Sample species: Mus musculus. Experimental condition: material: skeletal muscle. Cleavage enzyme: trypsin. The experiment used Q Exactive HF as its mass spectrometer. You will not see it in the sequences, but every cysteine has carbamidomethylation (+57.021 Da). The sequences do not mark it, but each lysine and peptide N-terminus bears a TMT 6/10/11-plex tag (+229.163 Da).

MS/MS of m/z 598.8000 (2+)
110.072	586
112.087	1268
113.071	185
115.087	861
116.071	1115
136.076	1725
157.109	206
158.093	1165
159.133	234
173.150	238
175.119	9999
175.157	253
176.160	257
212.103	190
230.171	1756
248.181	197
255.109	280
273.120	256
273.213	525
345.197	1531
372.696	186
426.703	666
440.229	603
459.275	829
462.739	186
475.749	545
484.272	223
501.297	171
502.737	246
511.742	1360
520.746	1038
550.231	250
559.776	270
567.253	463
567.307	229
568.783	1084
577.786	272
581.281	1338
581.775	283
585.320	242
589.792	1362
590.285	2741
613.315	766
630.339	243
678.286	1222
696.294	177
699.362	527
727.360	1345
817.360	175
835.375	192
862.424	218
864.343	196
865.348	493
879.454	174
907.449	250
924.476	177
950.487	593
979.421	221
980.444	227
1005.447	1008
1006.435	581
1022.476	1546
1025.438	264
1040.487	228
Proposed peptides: {"DRENYDR": "high"}
Chemical formula: C46[13C]4H78N15[15N]O18
Error: +5.8 ppm
Cleavages seen: 6 of 6
Protein match: Probable ATP-dependent RNA helicase DDX5 (Ddx5, Q61656)
Stretches of unproven order: none
Interpreted peaks: 175.119 [y1+], 567.253 [y4+], 696.294 [y5+], 426.703 [y6++], 345.197 [b1+], 501.297 [b2+], 630.339 [b3+], 372.696 [b4++], 907.449 [b5+], 1022.476 [b6+], 511.742 [b6++], 157.109 [y1-H2O+], 158.093 [y1-NH3+], 273.120 [y2-NH3+], 550.231 [y4-NH3+], 678.286 [y5-H2O+], 835.375 [y6-NH3+], 484.272 [b2-NH3+], 613.315 [b3-NH3+], 727.360 [b4-NH3+], 1005.447 [b6-NH3+], 502.737 [b6-H2O++], 879.454 [a5+], 589.792 [precursor-H2O++], 590.285 [precursor-NH3++], 112.087 [imm R-NH3], 136.076 [imm Y], 230.171 [cleaved tag]